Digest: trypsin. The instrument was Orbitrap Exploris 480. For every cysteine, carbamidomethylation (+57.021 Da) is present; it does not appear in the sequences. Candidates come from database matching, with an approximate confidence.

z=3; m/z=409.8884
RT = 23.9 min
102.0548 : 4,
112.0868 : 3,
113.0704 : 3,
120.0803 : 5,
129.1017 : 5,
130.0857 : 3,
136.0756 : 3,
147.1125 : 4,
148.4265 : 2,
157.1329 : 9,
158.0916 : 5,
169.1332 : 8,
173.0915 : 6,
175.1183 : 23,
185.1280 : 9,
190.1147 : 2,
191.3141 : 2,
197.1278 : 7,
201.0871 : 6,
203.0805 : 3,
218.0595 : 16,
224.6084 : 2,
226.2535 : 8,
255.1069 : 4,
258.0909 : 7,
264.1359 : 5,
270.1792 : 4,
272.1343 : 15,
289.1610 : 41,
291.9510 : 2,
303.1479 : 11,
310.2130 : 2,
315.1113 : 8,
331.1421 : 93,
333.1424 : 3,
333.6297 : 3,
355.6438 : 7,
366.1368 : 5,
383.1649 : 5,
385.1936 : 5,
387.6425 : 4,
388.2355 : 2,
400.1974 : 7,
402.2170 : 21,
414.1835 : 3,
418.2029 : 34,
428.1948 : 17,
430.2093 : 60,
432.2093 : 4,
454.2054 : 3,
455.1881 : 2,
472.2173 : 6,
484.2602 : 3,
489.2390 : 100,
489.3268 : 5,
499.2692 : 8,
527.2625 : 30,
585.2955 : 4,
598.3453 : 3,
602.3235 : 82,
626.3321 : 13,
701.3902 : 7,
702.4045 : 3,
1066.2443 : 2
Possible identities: {"CGLVPVLAENR": "confident, 99%"}
Calculated mass: 1226.6441 Da
Precursor mass error: -0.6 ppm
Matched intensity: 80%
Bond coverage: 9 of 10
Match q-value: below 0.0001
Interpreted peaks:
175.1183,y1
289.1610,y2
418.2029,y3
489.2390,y4
602.3235,y5
701.3902,y6
218.0595,b2
331.1421,b3
430.2093,b4
527.2625,b5
626.3321,b6
158.0916,y1-NH3
272.1343,y2-NH3
472.2173,y4-NH3
585.2955,y5-NH3
303.1479,a3
402.2170,a4
499.2692,a5
157.1329,internal LA-CO
169.1332,internal VP-CO
173.0915,internal AE-CO
185.1280,internal LA
197.1278,internal VP
201.0871,internal AE
270.1792,internal GLV
310.2130,internal LVP
102.0548,Imm-E
112.0868,Imm-R-NH3